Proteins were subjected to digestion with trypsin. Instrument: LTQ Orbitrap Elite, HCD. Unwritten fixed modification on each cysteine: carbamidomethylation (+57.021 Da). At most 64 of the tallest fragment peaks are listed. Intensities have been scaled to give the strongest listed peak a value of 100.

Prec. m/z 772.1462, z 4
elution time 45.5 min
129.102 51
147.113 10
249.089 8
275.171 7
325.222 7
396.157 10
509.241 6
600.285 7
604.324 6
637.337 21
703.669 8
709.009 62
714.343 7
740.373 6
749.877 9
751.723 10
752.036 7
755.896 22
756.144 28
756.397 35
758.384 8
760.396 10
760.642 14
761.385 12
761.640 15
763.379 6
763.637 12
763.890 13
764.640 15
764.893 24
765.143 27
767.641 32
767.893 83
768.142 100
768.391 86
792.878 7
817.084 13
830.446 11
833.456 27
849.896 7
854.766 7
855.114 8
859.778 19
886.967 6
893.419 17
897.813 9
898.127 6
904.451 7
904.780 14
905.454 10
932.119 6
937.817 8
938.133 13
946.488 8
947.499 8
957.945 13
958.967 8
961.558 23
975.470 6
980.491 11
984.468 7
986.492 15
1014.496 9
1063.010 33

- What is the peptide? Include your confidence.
  KTM[+15.9949]FLPVKPLESNSALNSQNEHTEVQK (99%)

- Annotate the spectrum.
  {"147.11": "y1+", "275.17": "y2+", "604.32": "y5+", "984.47": "y8+", "600.29": "y10++", "792.88": "y14++", "849.90": "y15++", "893.42": "y16++", "957.95": "y17++", "1014.50": "y18++", "1063.01": "y19++", "709.01": "y19+++", "751.72": "y20+++", "817.08": "y22+++", "854.77": "y23+++", "986.49": "y26+++", "637.34": "b5+", "833.46": "b7+", "961.56": "b8+", "830.45": "b15++", "886.97": "b16++", "904.78": "b24+++", "937.82": "b25+++", "980.49": "b26+++", "129.10": "y1-H2O+", "740.37": "y13-H2O++", "756.14": "parent-CH4SO++++", "767.64": "parent-H2O++++", "767.89": "parent-NH3++++", "249.09": "int TM[+15.9949]", "325.22": "int PVK", "396.16": "int TM[+15.9949]F", "509.24": "int TM[+15.9949]FL", "756.40": "parent-CH4SO++++ iso1", "768.14": "parent-NH3++++ iso1", "768.39": "parent-NH3++++ iso2"}

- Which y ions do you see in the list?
  y1, y2, y5, y8, y10, y14, y15, y16, y17, y18, y19, y20, y22, y23 and y26.

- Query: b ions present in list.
  b5, b7, b8, b15, b16, b24, b25 and b26.

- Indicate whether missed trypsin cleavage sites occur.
  1; cleavage was missed after K1.

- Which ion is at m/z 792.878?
  m/z 792.878 is identified as y14++, representing the last 14 residues (SALNSQNEHTEVQK), charge 2+.